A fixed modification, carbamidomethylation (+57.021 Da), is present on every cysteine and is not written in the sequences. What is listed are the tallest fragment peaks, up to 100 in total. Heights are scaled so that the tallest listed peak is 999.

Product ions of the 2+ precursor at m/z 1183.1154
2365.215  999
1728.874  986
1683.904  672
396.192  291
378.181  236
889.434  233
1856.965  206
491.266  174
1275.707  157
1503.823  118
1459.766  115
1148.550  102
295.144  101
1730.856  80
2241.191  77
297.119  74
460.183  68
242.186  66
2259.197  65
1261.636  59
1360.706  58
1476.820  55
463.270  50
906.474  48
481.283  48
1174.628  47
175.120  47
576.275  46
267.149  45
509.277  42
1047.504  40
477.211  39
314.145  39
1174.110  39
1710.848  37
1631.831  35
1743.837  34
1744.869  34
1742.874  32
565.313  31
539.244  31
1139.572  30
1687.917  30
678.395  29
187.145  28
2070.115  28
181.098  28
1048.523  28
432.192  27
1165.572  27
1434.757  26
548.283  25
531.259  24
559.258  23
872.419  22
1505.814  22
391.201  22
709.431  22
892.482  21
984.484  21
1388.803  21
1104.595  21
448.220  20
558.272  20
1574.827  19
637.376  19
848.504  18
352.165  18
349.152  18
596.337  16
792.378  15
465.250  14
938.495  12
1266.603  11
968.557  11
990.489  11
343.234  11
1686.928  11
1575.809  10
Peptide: FFTIKPGDVVITGTPPGVGCFR, probability 0.90
Monoisotopic mass: 2364.2300 Da | Protein match: Fumarylacetoacetase-like C-terminal domain-containing protein (NEMVEDRAFT_v1g245160, A7SGM7)
Ions assigned:
175.120 y1 +R
539.244 y4 +GCF
792.378 y7 +PGV
889.434 y8 +P
990.489 y9 +T
1047.504 y10 +G
1148.550 y11 +T
1261.636 y12 +I
1360.706 y13 +V
1459.766 y14 +V
1631.831 y16 +GD
1728.874 y17 +P
1856.965 y18 +K
295.144 b2 +FF
396.192 b3 +T
509.277 b4 +I
637.376 b5 +K
906.474 b8 +PGD
1104.595 b10 +VV
1476.820 b14
872.419 y8-NH3
1710.848 y17-H2O
378.181 b3-H2O
491.266 b4-H2O
267.149 a2
481.283 a4
1174.110 prec-H2O++
1174.628 prec-NH3++
242.186 int IK
343.234 int TIK

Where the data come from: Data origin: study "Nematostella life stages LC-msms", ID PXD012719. Derived from Nematostella vectensis. Protein digestion was performed with trypsin. These spectra were measured on Q Exactive. Note that fragments of known charge are reported as if singly charged.